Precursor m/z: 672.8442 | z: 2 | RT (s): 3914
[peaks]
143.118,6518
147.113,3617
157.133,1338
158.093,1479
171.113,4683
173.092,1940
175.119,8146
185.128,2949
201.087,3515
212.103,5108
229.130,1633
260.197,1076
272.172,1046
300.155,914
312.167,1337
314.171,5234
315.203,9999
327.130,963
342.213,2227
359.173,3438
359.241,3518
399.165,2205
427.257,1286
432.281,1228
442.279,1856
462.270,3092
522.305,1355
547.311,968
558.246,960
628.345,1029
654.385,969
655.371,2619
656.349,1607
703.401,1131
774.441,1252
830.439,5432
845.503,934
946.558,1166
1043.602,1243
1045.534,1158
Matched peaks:
- a2, 143.118
- y1, 147.113
- b2, 171.113
- b3, 300.155
- y3-18, 315.203
- internal-PWD, 399.165
- y4, 432.281
- y5, 547.311
- y7, 830.439
- y9, 1045.534
Possible peptides:
1) AVESQPWDVSVK	secure
Modifications: none | Formula: C60H93N15O20 | Error: +1.3 ppm | Explained intensity: 36% | From protein: DUF3300 domain-containing protein (Rmet_1695, Q1LMQ0) | Protein's organism: Cupriavidus metallidurans

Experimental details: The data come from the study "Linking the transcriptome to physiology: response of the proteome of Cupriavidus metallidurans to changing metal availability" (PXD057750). The sample was taken from Cupriavidus metallidurans CH34. Experimental condition: medium: Tris-buffered mineral salt medium with sodium gluconate. Digestion enzyme: trypsin. Instrument: Orbitrap Exploris 480; fragmentation: HCD.